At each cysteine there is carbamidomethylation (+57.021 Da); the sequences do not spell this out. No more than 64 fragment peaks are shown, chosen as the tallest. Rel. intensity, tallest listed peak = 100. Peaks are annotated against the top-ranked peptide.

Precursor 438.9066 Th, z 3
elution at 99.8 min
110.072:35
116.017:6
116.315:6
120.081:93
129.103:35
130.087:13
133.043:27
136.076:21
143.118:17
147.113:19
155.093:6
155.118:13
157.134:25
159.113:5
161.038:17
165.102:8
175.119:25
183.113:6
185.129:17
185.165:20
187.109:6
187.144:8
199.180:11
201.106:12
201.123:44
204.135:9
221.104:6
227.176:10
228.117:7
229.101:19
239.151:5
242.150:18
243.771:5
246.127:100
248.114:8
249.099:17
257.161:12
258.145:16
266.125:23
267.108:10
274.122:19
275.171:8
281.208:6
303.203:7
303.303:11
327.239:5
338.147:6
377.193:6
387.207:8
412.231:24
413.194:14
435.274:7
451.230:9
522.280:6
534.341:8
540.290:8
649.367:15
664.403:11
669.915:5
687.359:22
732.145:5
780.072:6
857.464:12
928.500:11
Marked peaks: 147.113 y1, 275.171 y2, 412.231 y3, 540.290 y4, 687.359 y5, 857.464 y7, 928.500 y8, 274.122 b2, 387.207 b3, 129.103 y1-H2O, 130.087 y1-NH3, 257.161 y2-H2O, 258.145 y2-NH3, 522.280 y4-H2O, 133.043 a1, 246.127 a2, 157.134 int. LA-CO, 185.129 int. LA, 199.180 int. LL-CO, 227.176 int. LL, 242.150 int. LAG, 266.125 int. QH, 413.194 int. FQH, 110.072 immonium H, 120.081 immonium F
Candidate peptides:
1. CLLAGLFQHQK (0.99)
Modified residues: only the fixed ones | Elemental formula: C59H95N17O15S | Calculated monoisotopic mass: 1313.6914 Da | Precursor error: +5.0 ppm | Share of listed intensity explained: 58% | Bond coverage: 8 of 10 | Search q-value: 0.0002 | Source protein: Lysophosphatidic acid phosphatase type 6 (Acp6, Q8BP40) | Position in protein: 168-178 | Protein's organism: Mus musculus | Measured neutral mass: 1313.698 Da | Stretches of unproven order: C1-L2, G5-L6

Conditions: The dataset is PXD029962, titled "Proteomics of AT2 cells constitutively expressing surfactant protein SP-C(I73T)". The sample was taken from Mus musculus. The sample: strain: C57BL/6J; material: isolated lung alveolar type 2 cells; genotype: Sftpc I73T knock-in with Emc3 deletion in AT2 cells (I73T/CreERT;Emc3 flox/flox). Digest: trypsin. Fragmentation by HCD; spectra measured on Q Exactive HF.